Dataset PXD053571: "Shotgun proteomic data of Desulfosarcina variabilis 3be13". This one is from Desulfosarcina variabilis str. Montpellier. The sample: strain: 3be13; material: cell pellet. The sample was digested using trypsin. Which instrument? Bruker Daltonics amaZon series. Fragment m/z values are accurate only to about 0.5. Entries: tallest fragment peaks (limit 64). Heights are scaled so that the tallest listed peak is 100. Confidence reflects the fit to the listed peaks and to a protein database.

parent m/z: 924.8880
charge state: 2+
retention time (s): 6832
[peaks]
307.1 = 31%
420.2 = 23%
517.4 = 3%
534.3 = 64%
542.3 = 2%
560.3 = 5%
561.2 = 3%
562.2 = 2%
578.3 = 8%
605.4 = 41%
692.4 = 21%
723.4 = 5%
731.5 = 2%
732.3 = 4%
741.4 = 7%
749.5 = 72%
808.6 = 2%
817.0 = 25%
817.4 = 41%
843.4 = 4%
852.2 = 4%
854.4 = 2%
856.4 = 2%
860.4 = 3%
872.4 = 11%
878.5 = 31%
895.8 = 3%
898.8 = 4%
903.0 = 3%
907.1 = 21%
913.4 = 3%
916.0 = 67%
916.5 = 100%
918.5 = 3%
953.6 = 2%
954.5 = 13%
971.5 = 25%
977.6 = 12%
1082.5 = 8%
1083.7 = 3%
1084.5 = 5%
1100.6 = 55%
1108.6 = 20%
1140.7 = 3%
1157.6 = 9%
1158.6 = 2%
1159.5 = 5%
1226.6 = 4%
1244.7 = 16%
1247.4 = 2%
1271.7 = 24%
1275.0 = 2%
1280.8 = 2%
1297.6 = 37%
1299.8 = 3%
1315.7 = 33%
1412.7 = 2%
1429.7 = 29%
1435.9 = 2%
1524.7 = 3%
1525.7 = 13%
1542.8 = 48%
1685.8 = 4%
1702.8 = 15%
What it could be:
#1 DTPTYYMVEGSANIC(cam)K (0.99)
Theoretical neutral mass: 1847.8070 Da
Share of listed intensity explained: 78%
Bonds covered: 12 of 15
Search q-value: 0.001
Source protein: Acyl-CoA dehydrogenase (acdB, A0A5K7ZGC2)
Neutral mass: 1847.761 Da
Stretches of unproven order: D1-T2, P3-Y5
Interpreted peaks: {"y2": 307.1, "y3": 420.2, "y4-NH3": 517.4, "y4": 534.3, "b5-H2O": 560.3, "b5": 578.3, "y5": 605.4, "y6": 692.4, "b6-H2O": 723.4, "y7-H2O": 731.5, "b6": 741.4, "y7": 749.5, "y14(2+)": 817.0, "b7-H2O": 854.4, "y8-H2O": 860.4, "b7": 872.4, "y8": 878.5, "p-H2O(2+)": 916.0, "b8-H2O": 953.6, "b8-NH3": 954.5, "b8": 971.5, "y9": 977.6, "b9-H2O": 1082.5, "b9-H2O isotope": 1083.7, "b9": 1100.6, "y10": 1108.6, "b10": 1157.6, "b10 isotope": 1158.6, "b11-H2O": 1226.6, "b11": 1244.7, "y11": 1271.7, "b12-H2O": 1297.6, "b12": 1315.7, "b13-NH3": 1412.7, "b13": 1429.7, "b14-H2O": 1524.7, "b14-NH3": 1525.7, "b14": 1542.8, "b15-NH3": 1685.8, "b15": 1702.8}